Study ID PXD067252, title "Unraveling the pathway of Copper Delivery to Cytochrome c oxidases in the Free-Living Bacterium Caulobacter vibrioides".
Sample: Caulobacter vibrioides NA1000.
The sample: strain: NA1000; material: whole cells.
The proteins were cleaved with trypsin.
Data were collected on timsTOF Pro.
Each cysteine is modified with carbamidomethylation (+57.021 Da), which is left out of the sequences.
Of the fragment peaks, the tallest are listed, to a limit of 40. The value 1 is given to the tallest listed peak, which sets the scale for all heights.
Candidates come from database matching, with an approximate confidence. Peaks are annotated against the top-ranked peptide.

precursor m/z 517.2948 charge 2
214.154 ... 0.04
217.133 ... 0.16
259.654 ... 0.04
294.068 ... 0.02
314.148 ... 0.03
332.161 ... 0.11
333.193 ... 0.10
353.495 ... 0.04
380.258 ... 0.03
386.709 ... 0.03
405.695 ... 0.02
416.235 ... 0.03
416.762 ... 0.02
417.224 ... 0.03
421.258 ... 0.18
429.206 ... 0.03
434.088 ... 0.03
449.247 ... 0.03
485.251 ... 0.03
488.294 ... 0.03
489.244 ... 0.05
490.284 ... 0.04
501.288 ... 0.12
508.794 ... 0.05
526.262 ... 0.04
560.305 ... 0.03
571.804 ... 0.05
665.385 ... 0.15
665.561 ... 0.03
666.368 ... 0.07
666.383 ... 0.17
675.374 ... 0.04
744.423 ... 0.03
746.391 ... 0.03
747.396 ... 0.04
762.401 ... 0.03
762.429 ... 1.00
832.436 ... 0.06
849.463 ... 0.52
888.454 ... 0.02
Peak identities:
421.258  y3 +FVR
259.654  y4^2 +P
665.385  y5 +F
333.193  y5^2
762.429  y6 +P
849.463  y7 +S
501.288  y4-17
832.436  y7-17
416.235  y7-18^2
332.161  int. SPF
Assignment: ALSPFPFVR
ID confidence: firm, 99%
PTMs: none | Molecular formula: C51H76N12O11 | Intensity explained: 64% | Bond coverage: 5 of 8 | Source protein: MerR-family transcriptional regulator (CCNA_01840, A0A0H3C8X6) | Protein positions: 472-480 | Taxon: Caulobacter vibrioides | Residues the ladder does not order: A1-L2, F7-R9